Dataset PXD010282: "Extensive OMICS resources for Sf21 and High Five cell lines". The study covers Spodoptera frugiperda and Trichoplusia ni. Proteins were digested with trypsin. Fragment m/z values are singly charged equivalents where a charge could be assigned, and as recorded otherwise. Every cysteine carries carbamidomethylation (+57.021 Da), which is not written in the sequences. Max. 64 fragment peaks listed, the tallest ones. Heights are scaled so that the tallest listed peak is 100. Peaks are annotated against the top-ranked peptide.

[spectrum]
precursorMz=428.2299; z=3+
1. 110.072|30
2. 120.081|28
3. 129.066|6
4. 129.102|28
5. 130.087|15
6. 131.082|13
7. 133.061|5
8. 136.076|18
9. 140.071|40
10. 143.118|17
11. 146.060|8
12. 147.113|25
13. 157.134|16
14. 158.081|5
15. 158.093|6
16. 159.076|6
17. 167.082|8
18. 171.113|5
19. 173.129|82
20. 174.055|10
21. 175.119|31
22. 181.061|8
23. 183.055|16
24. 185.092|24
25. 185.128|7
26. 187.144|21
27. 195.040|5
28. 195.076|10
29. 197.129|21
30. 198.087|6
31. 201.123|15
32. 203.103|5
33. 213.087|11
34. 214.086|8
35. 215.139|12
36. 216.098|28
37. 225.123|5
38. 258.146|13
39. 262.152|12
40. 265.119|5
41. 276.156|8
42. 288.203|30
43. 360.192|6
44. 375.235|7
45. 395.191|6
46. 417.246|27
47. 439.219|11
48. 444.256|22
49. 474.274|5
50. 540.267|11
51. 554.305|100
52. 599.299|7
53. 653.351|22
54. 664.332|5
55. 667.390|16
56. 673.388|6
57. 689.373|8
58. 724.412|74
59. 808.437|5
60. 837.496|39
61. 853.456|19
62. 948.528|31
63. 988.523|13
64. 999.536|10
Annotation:
imm H	110.07
y1-NH3	158.09
y1	175.12
a2	203.10
b2-H2O	213.09
y2	288.20
y3	417.25
y8-H2O++	474.27
y4	554.31
y5	667.39
y6	724.41
y7	837.50
y8-NH3	948.53
First choice: ETSQLGLHELR
Probability: 0.99
Other candidates: none in contention
Mods: none
Formula: C54H91N17O19
Calculated mass: 1281.6677 Da
Share of listed intensity explained: 36%
Bond coverage: 7 of 10
Order not shown by the fragments: E1-Q4